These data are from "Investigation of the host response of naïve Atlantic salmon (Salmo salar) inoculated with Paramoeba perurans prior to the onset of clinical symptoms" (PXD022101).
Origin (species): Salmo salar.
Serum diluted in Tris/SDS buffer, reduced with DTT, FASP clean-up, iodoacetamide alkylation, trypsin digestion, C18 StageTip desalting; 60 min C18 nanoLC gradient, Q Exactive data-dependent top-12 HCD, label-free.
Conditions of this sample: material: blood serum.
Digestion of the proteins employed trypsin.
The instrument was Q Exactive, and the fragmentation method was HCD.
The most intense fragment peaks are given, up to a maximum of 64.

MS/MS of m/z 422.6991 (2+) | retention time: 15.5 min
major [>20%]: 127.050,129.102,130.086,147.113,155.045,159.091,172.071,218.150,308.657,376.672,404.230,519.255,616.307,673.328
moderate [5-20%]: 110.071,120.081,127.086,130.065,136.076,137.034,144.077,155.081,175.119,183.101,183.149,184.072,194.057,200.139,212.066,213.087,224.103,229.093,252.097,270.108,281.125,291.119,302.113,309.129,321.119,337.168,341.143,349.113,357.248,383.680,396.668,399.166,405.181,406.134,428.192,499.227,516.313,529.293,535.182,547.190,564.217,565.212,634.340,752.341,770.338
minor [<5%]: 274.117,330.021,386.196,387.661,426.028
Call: GNGPDWAK [confident]
Molecular formula: C37H53N11O12
Calculated monoisotopic mass: 843.3875 Da
Explained intensity: 63%
Bonds covered: 6 of 7
Peak assignments:
m/z 147.113: y1
m/z 218.150: y2
m/z 404.230: y3
m/z 519.255: y4
m/z 616.307: y5
m/z 308.657: y5^2
m/z 673.328: y6
m/z 337.168: y6^2
m/z 172.071: b2
m/z 229.093: b3
m/z 129.102: y1-H2O
m/z 130.086: y1-NH3
m/z 200.139: y2-H2O
m/z 770.338: y7-NH3
m/z 155.045: b2-NH3
m/z 212.066: b3-NH3
m/z 144.077: a2
m/z 127.086: internal GP-CO
m/z 155.081: internal GP
m/z 213.087: internal PD
m/z 270.108: internal GPD
m/z 274.117: internal DW-CO
m/z 302.113: internal DW
m/z 399.166: internal PDW
m/z 159.091: immonium W